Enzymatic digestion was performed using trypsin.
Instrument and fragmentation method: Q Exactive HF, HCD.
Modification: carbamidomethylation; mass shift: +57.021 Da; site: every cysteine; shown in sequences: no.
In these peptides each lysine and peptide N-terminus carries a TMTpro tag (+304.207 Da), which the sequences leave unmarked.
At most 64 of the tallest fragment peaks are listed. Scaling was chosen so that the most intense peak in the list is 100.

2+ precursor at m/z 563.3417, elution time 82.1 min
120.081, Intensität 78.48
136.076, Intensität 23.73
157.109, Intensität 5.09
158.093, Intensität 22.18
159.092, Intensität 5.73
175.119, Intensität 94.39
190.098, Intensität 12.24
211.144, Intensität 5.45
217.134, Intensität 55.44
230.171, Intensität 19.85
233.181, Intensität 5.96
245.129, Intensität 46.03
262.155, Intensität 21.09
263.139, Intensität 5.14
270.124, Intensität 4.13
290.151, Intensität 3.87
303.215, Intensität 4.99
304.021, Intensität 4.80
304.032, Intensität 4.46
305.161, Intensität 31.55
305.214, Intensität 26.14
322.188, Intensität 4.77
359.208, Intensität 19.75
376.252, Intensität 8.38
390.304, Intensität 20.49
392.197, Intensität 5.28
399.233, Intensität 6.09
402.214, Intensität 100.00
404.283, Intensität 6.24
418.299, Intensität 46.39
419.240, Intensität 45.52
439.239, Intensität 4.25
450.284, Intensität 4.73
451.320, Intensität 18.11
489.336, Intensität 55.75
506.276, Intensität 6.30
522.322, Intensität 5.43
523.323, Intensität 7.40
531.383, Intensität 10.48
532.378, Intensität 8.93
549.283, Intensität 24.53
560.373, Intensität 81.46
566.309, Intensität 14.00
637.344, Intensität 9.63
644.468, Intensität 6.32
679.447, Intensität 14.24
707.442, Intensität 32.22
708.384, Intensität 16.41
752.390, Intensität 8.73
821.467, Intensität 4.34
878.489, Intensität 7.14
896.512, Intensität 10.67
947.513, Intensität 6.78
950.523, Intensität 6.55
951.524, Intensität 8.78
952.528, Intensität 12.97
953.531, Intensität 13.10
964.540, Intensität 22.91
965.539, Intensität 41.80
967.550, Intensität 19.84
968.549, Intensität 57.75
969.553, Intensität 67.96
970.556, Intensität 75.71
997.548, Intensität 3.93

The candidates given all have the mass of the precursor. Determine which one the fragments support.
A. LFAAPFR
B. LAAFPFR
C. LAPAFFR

B

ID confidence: confident
Fragment annotation: immonium F 120.081; y1-H2O 157.109; y1-NH3 158.093; y1 175.119; internal FP-CO 217.134; internal FP 245.129; internal AAF 290.151; y2-NH3 305.161; tag ion 305.214; y2 322.188; a1 390.304; internal FPF 392.197; y3-NH3 402.214; b1 418.299; y3 419.240; b2 489.336; a3 532.378; y4-NH3 549.283; b3 560.373; y4 566.309; y5 637.344; a4 679.447; b4 707.442; y6 708.384